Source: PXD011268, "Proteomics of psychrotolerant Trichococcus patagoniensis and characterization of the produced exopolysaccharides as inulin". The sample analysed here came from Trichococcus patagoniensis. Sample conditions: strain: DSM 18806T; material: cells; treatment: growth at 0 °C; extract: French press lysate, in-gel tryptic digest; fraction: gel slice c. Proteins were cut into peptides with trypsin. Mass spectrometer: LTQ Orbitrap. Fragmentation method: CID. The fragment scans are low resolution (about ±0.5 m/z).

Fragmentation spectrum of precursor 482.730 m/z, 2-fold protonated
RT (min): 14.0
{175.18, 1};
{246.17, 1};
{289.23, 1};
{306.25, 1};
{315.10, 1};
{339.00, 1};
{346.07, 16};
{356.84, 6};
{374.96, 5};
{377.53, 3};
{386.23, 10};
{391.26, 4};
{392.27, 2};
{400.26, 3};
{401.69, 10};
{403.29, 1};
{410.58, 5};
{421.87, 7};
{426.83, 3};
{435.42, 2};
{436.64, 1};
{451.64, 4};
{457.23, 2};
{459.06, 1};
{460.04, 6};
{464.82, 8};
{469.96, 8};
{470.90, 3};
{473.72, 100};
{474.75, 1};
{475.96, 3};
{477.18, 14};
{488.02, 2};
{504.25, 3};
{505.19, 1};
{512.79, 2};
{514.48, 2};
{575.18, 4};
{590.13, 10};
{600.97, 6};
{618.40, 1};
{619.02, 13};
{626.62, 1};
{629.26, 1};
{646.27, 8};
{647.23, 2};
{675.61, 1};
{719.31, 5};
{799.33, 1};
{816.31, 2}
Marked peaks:
y3 346.07
y4 477.18
y5 590.13
y6 719.31
y7(2+) 410.58
b4 374.96
b5 488.02
b6 619.02
y7-H2O(2+) 401.69
b5-H2O 469.96
prec-H2O(2+) 473.72
b5-H2O iso1 470.90
Sequence: SGTEIMGNR, 0.99
Modified residues: none
Calculated monoisotopic mass: 963.4444 Da
Backbone bonds with an ion: 5 of 8
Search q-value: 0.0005
Source protein: Protein RecA (recA, A0A2T5ILH1)
Position in protein: 235-243
Organism: Trichococcus patagoniensis